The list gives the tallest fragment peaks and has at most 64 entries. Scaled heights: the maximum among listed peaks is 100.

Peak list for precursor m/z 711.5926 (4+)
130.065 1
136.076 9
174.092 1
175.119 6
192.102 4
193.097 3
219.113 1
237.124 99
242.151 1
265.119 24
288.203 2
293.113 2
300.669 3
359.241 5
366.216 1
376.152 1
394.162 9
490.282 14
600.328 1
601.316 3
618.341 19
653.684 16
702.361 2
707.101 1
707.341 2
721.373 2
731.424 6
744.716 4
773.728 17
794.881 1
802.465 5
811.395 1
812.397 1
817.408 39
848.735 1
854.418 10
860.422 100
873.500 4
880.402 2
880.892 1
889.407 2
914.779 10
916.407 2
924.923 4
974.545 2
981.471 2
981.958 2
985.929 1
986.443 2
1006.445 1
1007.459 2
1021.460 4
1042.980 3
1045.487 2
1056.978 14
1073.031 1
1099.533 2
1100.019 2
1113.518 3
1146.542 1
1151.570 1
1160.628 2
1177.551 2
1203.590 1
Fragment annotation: y_1 +R (175.12), y_2 +I (288.20), y_3 +A (359.24), y_4 +M (490.28), y_5 +Q (618.34), y_6 +I (731.42), y_6²⁺ (366.22), y_7 +A (802.47), y_8 +A (873.50), y_9 +T (974.55), y_10 +W (1160.63), y_16³⁺ (653.68), y_19³⁺ +ASD (744.72), y_20³⁺ +S (773.73), y_21³⁺ +M (817.41), y_22³⁺ +E (860.42), y_23³⁺ +Y (914.78), b_2 +TY (265.12), b_3 +E (394.16), b_17²⁺ (1021.46), b_18²⁺ +A (1056.98), b_19²⁺ +I (1113.52), b_20²⁺ +Q (1177.55), y_5-NH3 (601.32), y_20-NH3²⁺ (1151.57), b_3-H2O (376.15), a_2 (237.12), prec-NH3⁴⁺ (707.34), internal IQ (242.15), internal YE (293.11), imm Y (136.08)
Ranked matches:
1. TYEMSASDTRQRQEWTAAIQMAIR (confidence 99%)
Mods: none
Molecular formula: C119H191N37O40S2
Monoisotopic mass: 2842.3490 Da
Precursor error: -2.7 ppm
Explained intensity: 87%
Protein match: Differentially expressed in FDCP 6 homolog (DEF6, Q9H4E7)
Taxon: Homo sapiens

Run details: In terms of species, the sample is from Homo sapiens. Protein digestion was performed with trypsin. The peptide ions were fragmented by HCD.